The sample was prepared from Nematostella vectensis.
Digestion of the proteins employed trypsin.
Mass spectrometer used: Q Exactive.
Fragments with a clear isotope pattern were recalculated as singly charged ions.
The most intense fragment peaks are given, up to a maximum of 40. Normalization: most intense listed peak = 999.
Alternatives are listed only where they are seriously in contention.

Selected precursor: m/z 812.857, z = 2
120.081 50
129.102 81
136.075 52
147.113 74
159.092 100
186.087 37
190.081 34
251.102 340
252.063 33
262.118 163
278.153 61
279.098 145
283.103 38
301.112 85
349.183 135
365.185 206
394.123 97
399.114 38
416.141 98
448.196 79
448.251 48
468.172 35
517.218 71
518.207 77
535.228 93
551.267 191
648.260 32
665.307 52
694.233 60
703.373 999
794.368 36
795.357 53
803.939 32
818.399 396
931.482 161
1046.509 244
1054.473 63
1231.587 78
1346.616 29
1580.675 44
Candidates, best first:
1. DYDGQDIDPSAVSSR - 0.99
Calculated mass: 1623.7013 Da
Share of listed intensity explained: 63%
Observed mass: 1623.699 Da
Order not fixed by the main ion series: D1-Y2, G4-Q5, P9-A11, S13-R15
Fragment annotation: 136.075 Y immonium, 186.087 int. GQ, 251.102 a2, 279.098 b2, 301.112 int. DGQ, 349.183 y3, 394.123 b3, 416.141 int. DGQD, 448.251 y4, 694.233 b6, 703.373 y7, 818.399 y8, 931.482 y9, 1046.509 y10, 1231.587 y12, 1346.616 y13